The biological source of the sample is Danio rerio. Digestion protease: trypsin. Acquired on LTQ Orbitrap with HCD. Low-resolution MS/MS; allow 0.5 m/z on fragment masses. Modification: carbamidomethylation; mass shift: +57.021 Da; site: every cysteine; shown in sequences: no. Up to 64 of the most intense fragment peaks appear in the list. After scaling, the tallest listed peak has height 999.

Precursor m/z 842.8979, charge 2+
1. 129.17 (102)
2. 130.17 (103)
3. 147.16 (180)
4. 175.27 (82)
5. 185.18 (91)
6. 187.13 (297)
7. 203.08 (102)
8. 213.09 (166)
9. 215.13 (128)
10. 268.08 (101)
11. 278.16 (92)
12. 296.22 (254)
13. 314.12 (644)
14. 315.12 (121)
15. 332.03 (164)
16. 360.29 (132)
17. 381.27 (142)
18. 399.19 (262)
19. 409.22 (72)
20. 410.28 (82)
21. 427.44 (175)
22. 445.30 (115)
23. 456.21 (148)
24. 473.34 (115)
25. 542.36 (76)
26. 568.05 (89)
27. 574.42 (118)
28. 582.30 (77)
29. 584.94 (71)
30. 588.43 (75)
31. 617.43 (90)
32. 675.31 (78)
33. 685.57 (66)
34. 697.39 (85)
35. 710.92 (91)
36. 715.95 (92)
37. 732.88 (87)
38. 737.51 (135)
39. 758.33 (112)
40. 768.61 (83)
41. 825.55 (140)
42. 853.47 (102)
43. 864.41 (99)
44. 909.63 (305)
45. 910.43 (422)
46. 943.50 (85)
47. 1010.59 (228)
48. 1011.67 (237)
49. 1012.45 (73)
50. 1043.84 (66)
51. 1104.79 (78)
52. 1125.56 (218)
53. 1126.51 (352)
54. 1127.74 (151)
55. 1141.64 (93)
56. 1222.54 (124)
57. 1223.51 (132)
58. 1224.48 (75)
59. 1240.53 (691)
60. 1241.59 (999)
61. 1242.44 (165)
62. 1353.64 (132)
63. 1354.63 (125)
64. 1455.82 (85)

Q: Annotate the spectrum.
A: y1 +K = 147.16, y3 +NV = 360.29, y4 +L = 473.34, y5 +T = 574.42, y6 +Y = 737.51, y8 +GD = 909.63, y9 +T = 1010.59, y10 +D = 1125.56, y11 +D = 1240.53, y12 +I = 1353.64, b4 = 445.30, b6 +DD = 675.31, y1-H2O = 129.17, y1-NH3 = 130.17, b2-H2O = 213.09, b3-H2O = 314.12, b5-H2O = 542.36, b7-H2O = 758.33, a2 = 203.08, y12+i = 1354.63

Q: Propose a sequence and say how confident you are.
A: ETTIDDTGDYTLNVK
Probability correct: 99%

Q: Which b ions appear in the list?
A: b4 and b6.

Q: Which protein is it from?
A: Titin isoform X1 (ttn.2, A0AC58GHF7), residues 28496 to 28510.

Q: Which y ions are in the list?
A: y1, y3, y4, y5, y6, y8, y9, y10, y11 and y12.

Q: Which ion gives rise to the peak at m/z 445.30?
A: The ion observed at m/z 445.30 is b4. It represents the first 4 residues (ETTI), charge 1+.